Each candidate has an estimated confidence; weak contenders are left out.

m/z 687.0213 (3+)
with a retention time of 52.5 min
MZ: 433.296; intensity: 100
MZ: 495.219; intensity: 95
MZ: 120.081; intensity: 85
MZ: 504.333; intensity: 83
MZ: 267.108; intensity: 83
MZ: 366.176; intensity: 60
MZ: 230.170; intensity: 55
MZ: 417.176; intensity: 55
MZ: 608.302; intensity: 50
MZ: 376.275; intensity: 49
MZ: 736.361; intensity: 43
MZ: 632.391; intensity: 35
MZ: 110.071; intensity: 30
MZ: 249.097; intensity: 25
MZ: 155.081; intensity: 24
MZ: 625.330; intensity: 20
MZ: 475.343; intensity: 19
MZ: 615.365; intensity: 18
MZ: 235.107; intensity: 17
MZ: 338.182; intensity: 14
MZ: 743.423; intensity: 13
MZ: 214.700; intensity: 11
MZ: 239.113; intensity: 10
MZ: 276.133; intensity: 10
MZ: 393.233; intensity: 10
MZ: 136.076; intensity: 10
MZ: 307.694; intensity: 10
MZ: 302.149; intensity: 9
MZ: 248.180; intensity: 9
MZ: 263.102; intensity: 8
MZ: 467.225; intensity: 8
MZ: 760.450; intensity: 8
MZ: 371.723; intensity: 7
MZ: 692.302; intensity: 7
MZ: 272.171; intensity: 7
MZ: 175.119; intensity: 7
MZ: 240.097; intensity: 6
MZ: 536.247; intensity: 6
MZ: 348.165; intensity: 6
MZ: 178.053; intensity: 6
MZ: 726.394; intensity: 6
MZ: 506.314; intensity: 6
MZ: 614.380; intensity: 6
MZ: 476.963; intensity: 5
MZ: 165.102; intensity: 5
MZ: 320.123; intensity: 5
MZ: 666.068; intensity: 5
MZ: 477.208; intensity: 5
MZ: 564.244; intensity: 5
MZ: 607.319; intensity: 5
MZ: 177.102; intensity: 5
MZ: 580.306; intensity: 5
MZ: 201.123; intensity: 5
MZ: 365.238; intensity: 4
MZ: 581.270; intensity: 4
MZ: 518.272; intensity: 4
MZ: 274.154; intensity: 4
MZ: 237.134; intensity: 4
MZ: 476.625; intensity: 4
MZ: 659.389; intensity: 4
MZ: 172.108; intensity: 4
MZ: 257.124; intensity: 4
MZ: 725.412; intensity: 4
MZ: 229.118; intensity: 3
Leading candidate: [+42.0106]-SHVELQPGFDFQQAGK[+229.1629], near certain, 99%
Chemical formula: C90[13C]4H140N23[15N]O28 | Explained intensity: 84% | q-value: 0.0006 | Precursor neutral mass: 2058.042 Da | Order not fixed by the main ion series: S1-H2, P7-F11
Fragment annotation: 110.071: imm. H, 120.081: imm. F, 155.081: internal PG, 201.123: internal VE-CO, 229.118: internal VE, 230.170: intact tag, 235.107: internal FD-CO, 237.134: internal HV, 239.113: a2, 249.097: b2-H2O, 257.124: internal QQ, 263.102: internal FD, 267.108: b2, 276.133: internal FQ, 302.149: internal PGF, 320.123: internal GFD, 338.182: a3, 348.165: b3-H2O, 366.176: b3, 376.275: y1, 417.176: internal PGFD, 433.296: y2, 467.225: a4, 477.208: b4-H2O, 495.219: b4, 504.333: y3, 564.244: internal PGFDF, 580.306: a5, 608.302: b5, 614.380: y4-H2O, 615.365: y4-NH3, 632.391: y4, 692.302: internal PGFDFQ, 736.361: b6, 743.423: y5-NH3, 760.450: y5

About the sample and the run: Cleaved with trypsin.